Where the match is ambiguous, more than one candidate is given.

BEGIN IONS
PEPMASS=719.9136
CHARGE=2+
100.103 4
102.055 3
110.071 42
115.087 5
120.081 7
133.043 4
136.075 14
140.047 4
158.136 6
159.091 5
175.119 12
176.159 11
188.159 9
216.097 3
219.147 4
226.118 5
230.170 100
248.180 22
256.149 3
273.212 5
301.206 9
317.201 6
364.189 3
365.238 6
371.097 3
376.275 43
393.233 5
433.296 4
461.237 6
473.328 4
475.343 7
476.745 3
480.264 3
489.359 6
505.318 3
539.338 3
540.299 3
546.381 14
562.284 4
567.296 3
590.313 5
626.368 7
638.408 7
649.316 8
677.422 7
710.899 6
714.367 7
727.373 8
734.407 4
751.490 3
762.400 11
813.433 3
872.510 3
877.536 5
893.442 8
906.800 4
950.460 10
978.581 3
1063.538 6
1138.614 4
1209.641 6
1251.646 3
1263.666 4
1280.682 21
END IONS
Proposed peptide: (+229.16)-AC(+57.02)TSLMGIK(+229.16)
Certainty: 99%
Calculated monoisotopic mass: 1437.8089 Da
Error: +2.6 ppm
Cleavages seen: 8 of 8
Protein: Glycerol kinase 5 (NEMVEDRAFT_v1g235180, A7SA94)
Location: 372-380
Species: Nematostella vectensis
Neutral mass: 1437.813 Da
Stretches of unproven order: none
Peak identities: 133.04 immonium C(cam) | 230.17 tag ion | 273.21 a_1 | 301.21 b_1 | 376.28 y_1 | 461.24 b_2 | 489.36 y_2 | 546.38 y_3 | 562.28 b_3 | 649.32 b_4 | 677.42 y_4 | 710.90 parent-H2O++ | 734.41 a_5 | 762.40 b_5 | 877.54 y_6 | 893.44 b_6 | 950.46 b_7 | 978.58 y_7 | 1063.54 b_8 | 1138.61 y_8

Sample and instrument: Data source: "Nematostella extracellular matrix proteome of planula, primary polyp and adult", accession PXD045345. The specimen is from Nematostella vectensis. Experimental condition: material: decellularized mesoglea (extracellular matrix). Cleaved with trypsin. Acquisition was done on Q Exactive.